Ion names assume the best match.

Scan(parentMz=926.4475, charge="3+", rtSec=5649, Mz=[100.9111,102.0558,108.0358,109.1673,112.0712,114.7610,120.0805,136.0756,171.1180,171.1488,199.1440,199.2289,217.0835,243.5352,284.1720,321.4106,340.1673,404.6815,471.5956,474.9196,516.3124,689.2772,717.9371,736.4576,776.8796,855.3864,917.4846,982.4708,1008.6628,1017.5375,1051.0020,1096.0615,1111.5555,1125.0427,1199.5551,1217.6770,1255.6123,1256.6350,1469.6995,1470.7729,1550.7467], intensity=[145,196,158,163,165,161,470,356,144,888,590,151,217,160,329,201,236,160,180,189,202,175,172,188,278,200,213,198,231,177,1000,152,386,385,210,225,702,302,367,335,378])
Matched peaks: y2 +HK (284.1720); y8 (1111.5555); y10 +GS (1255.6123); y17(2+) (1051.0020); b2 +VV (199.1440); a2 (171.1488); internal-ES (217.0835); immonium E (102.0558); immonium F (120.0805); immonium Y (136.0756)
Candidate: VVESNFPNQEYTLGSEFQFYLHK selected as M+1
Probability correct: 60%
Also possible: anything else (prob. 40%)
Measured neutral mass: 2776.321 Da (M+1 peak)

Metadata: Species: Homo sapiens. Enzymatic digestion was performed using trypsin. The spectra were recorded with HCD fragmentation.